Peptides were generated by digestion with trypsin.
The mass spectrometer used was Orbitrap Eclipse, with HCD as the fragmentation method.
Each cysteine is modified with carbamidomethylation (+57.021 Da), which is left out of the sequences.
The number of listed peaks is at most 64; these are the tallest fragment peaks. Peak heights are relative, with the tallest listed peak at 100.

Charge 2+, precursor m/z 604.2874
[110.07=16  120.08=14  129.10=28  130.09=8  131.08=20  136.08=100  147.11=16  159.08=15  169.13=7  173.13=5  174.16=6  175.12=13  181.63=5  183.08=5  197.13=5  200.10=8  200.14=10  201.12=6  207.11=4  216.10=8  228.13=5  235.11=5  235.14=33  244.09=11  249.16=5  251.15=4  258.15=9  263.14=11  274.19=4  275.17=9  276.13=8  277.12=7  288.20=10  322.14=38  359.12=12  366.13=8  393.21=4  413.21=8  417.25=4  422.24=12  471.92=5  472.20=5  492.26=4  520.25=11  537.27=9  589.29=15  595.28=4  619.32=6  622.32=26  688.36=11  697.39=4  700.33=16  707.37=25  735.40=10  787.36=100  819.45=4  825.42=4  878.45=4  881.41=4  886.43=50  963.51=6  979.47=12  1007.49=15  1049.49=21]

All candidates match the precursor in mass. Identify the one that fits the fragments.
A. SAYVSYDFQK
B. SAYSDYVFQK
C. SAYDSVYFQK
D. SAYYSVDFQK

Choice A (SAYVSYDFQK). Ion types: b and y; matched: 10 for A, 7 for B, 7 for C and 8 for D.

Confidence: high
Fragment annotation: 120.08 is imm(F), 129.10 is y1-H2O, 130.09 is y1-NH3, 131.08 is a2, 136.08 is imm(Y), 147.11 is y1, 159.08 is b2, 207.11 is int. AY-CO, 235.11 is int. AY, 235.14 is int. YV-CO, 258.15 is y2-NH3, 263.14 is int. YV, 275.17 is y2, 276.13 is int. FQ, 322.14 is b3, 366.13 is int. SYD, 422.24 is y3, 537.27 is y4, 595.28 is precursor-H2O++, 700.33 is y5, 787.36 is y6, 886.43 is y7, 1049.49 is y8
Likely also present: NEDIIPTNYK, 2+, precursor 603.80. Ions: 244.09 is b2, 359.12 is b3, 472.20 is b4, 622.32 is y5, 735.40 is y6, 963.51 is y8